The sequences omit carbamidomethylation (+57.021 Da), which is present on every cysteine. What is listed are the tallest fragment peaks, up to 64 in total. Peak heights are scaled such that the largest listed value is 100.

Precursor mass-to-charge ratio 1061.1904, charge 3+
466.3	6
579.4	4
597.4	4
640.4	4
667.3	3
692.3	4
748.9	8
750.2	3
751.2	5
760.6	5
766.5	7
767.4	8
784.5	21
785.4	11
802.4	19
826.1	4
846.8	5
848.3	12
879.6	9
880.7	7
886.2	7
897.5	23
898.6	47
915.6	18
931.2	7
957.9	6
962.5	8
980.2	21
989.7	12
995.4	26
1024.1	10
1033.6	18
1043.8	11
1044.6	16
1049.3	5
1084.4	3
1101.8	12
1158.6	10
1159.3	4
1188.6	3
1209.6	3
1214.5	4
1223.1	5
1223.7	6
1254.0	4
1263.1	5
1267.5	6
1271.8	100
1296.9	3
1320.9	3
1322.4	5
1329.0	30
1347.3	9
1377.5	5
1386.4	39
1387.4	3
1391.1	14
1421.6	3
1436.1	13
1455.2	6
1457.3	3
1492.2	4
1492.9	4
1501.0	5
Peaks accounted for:
| m/z | ion |
|---|---|
| 692.3 | y12(2+) |
| 748.9 | y13(2+) |
| 784.5 | y14(2+) |
| 898.6 | y16(2+) |
| 980.2 | y17(2+) |
| 1044.6 | y18(2+) |
| 1101.8 | y19(2+) |
| 1158.6 | y20(2+) |
| 1223.1 | y21(2+) |
| 1271.8 | y22(2+) |
| 1329.0 | y23(2+) |
| 1386.4 | y24(2+) |
| 1436.1 | y25(2+) |
| 1492.2 | y26(2+) |
| 995.4 | y26(3+) |
| 640.4 | b6 |
| 962.5 | b9-18 |
| 848.3 | y22(3+) or b8-18 |
Plausible peptides:
1) VVLVDNPENNEYPMAINSTNK(+8.01)DEVFVGR(+10.01) (0.99)
Modified residues: a heavy SILAC label on K21 and a heavy SILAC label on R28; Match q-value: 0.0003; Protein's organism: Staphylococcus aureus

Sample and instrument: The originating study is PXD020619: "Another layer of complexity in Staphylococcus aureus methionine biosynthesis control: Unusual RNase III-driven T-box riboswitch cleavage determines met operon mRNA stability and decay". The sample was prepared from Staphylococcus aureus subsp. aureus str. Newman. Sample conditions: strain: Newman; material: cells; medium: chemically defined medium without methionine; treatment: methionine addition after methionine deprivation; dose: 10 mM methionine. The peptides result from digestion with trypsin. Fragment masses are of low resolution, good to about 0.5 m/z.